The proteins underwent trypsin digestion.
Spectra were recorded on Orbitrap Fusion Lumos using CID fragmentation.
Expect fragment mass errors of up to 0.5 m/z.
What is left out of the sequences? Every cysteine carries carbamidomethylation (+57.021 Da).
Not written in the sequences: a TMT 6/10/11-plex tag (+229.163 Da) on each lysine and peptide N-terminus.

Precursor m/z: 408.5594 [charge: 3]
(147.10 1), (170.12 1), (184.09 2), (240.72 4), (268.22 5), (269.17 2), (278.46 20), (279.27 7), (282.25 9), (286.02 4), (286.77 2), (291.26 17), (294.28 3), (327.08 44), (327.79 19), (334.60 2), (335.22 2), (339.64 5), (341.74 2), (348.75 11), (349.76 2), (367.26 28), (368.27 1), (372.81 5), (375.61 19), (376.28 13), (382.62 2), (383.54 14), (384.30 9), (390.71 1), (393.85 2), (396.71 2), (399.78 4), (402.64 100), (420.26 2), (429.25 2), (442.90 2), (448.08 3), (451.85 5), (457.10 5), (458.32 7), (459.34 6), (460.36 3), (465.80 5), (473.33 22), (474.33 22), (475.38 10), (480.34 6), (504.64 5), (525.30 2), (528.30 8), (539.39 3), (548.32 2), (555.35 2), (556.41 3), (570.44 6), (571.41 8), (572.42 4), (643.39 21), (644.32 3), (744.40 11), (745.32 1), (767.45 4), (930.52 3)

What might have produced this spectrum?
- HERIHM(ox)R (fairly confident, 95%)

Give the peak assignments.
327.08 b3 2+, 367.26 b1, 368.27 b1 13C, 383.54 b4 2+, 402.64 precursor-H2O 3+, 429.25 y6 2+, 451.85 b5 2+

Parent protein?
Zinc finger protein 799 (ZNF799, Q96GE5), residues 550 to 556; the same sequence is also encoded elsewhere (other genes: 1).

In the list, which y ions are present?
y6.

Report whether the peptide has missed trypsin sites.
After R3; 1 in total.